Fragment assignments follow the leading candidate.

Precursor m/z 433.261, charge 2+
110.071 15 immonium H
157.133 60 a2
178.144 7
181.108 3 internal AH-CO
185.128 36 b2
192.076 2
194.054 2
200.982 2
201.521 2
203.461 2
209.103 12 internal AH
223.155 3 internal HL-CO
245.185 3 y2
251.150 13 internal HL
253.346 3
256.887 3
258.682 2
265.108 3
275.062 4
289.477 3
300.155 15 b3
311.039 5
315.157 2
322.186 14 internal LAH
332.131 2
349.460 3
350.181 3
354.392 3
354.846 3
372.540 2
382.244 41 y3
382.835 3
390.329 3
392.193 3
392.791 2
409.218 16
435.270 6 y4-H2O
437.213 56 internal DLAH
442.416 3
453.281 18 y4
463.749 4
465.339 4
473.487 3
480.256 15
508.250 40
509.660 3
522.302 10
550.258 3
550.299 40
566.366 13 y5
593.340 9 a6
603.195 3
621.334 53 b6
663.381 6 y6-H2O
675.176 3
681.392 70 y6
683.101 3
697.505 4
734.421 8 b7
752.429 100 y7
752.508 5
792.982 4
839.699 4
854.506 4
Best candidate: IADLAHLL
Confidence: 99%
Alternatives: none found
Mods: none | Molecular formula: C40H68N10O11 | Explained intensity: 70% | Cleavages seen: 7 of 7 | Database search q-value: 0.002 | Protein: Mitotic checkpoint serine/threonine-protein kinase BUB1 beta (BUB1B, O60566) | Observed mass: 864.507 Da | Stretches of unproven order: none

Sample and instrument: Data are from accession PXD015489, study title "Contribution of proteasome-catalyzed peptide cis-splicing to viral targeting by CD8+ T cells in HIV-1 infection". The origin of the sample is Homo sapiens. The sample: strain: C8166; material: T cell line cells; treatment: HIV-1 IIIB infection; extract: HLA class I-bound peptides (W6/32 immunoprecipitation). No protease was used to prepare these peptides. Data acquired on Orbitrap Fusion Lumos.